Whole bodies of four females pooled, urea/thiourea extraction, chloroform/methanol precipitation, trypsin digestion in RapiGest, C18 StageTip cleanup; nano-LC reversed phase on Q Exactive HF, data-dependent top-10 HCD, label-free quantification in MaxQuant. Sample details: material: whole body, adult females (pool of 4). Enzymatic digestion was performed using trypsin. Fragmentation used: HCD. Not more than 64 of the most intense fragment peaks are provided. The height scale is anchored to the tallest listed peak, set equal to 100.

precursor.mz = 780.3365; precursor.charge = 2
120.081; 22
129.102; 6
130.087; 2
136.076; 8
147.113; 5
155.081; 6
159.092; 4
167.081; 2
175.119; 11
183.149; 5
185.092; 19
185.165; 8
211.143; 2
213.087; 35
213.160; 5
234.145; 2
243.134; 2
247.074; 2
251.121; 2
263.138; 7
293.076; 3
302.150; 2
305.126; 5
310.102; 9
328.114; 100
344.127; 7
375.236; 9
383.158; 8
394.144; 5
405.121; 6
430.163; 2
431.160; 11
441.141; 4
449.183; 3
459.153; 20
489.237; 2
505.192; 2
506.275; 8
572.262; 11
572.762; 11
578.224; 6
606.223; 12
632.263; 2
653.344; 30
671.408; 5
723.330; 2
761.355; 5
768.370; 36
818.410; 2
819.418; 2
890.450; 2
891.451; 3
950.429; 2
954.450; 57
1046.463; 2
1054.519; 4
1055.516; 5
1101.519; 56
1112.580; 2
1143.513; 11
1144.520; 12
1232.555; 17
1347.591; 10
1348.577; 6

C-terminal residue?
Arginine [R].

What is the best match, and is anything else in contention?
DPDMFWDFMSLR (confidence 0.99)

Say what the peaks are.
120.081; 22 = Imm-F
129.102; 6 = none
130.087; 2 = none
136.076; 8 = none
147.113; 5 = none
155.081; 6 = none
159.092; 4 = Imm-W
167.081; 2 = none
175.119; 11 = y1
183.149; 5 = none
185.092; 19 = a2
185.165; 8 = none
211.143; 2 = none
213.087; 35 = b2
213.160; 5 = none
234.145; 2 = none
243.134; 2 = none
247.074; 2 = int(DM)
251.121; 2 = none
263.138; 7 = none
293.076; 3 = none
302.150; 2 = none
305.126; 5 = none
310.102; 9 = b3-H2O
328.114; 100 = b3
344.127; 7 = int(PDM)
375.236; 9 = y3
383.158; 8 = none
394.144; 5 = int(DMF)
405.121; 6 = none
430.163; 2 = none
431.160; 11 = a4
441.141; 4 = b4-H2O
449.183; 3 = int(FWD)
459.153; 20 = b4
489.237; 2 = none
505.192; 2 = none
506.275; 8 = y4
572.262; 11 = none
572.762; 11 = none
578.224; 6 = a5
606.223; 12 = b5
632.263; 2 = none
653.344; 30 = y5
671.408; 5 = none
723.330; 2 = none
761.355; 5 = none
768.370; 36 = y6
818.410; 2 = none
819.418; 2 = none
890.450; 2 = none
891.451; 3 = none
950.429; 2 = none
954.450; 57 = y7
1046.463; 2 = none
1054.519; 4 = none
1055.516; 5 = none
1101.519; 56 = y8
1112.580; 2 = none
1143.513; 11 = none
1144.520; 12 = none
1232.555; 17 = y9
1347.591; 10 = y10
1348.577; 6 = none